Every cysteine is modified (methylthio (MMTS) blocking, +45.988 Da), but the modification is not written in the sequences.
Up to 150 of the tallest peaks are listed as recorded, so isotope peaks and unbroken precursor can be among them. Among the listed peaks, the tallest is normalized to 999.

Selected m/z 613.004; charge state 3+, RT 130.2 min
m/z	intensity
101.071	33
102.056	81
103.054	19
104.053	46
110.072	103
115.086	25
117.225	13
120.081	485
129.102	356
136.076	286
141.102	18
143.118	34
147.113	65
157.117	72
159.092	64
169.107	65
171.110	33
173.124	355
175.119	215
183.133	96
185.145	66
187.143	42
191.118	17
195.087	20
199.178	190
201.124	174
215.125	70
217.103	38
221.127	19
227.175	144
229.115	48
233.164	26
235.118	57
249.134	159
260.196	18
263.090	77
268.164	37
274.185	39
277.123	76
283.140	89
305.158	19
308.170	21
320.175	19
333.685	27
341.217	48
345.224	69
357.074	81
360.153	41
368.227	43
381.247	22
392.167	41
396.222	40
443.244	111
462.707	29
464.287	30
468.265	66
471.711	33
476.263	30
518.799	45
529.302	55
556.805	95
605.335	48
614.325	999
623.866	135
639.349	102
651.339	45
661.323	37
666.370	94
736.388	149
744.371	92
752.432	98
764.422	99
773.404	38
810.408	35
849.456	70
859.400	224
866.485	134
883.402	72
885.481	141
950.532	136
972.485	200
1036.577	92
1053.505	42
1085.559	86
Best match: DLKPANILLDEFGHVR
Conf.: 0.99
Chemical formula: C83H133N23O24 | Calculated monoisotopic mass: 1835.9894 Da | Share of listed intensity explained: 28% | Backbone bonds with an ion: 10 of 15 | Order not shown by the fragments: D1-L2, K3-N6, G13-H14
Assigned peaks:
m/z 102.056: imm(E)
m/z 110.072: imm(H)
m/z 120.081: imm(F)
m/z 175.119: y1
m/z 201.124: a2
m/z 229.115: b2
m/z 274.185: y2
m/z 283.140: int(PAN)
m/z 308.170: y5^2+
m/z 320.175: b6^2+
m/z 341.217: int(NIL)
m/z 396.222: int(PANI)
m/z 468.265: y4
m/z 639.349: b6
m/z 744.371: y6
m/z 752.432: b7
m/z 773.404: b14-H2O^2+
m/z 859.400: y7
m/z 972.485: y8
m/z 1085.559: y9

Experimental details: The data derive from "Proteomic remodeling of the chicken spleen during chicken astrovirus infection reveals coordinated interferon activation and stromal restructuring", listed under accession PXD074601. Organism(s): Gallus gallus. Sample details: strain: specific-pathogen-free White Leghorn; material: spleen; time: 4 days post-infection. The proteins had been digested by trypsin. Spectrometer: Q Exactive.